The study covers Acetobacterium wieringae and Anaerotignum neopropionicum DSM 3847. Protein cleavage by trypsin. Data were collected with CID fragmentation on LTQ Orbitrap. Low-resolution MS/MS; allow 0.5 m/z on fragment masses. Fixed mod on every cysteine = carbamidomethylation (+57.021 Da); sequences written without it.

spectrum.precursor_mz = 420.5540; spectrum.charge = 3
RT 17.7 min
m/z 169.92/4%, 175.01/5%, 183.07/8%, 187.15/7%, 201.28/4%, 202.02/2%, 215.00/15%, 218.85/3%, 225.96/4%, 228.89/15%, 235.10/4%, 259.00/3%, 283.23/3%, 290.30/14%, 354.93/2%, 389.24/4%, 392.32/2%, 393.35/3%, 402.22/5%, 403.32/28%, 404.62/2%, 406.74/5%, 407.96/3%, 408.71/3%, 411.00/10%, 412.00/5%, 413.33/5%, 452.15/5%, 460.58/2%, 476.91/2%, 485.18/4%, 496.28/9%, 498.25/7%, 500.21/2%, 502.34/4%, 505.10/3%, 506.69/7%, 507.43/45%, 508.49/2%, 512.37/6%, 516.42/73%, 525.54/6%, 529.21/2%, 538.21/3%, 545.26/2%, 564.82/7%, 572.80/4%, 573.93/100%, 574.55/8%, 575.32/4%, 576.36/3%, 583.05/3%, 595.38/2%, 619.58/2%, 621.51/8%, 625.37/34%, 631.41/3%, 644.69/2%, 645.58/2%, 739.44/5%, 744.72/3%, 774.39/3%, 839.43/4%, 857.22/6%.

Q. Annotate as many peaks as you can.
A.
* 290.30 = y2 +DR
* 403.32 = y3 +I
* 516.42 = y4 +L
* 645.58 = y5 +E
* 774.39 = y6 +E
* 573.93 = y9++ +DEK
* 228.89 = b2 +LD
* 507.43 = y8-H2O++
* 201.28 = a2

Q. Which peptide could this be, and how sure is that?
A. LDEKEELIDR, probability 0.99

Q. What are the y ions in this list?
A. y2, y3, y4, y5, y6 and y9.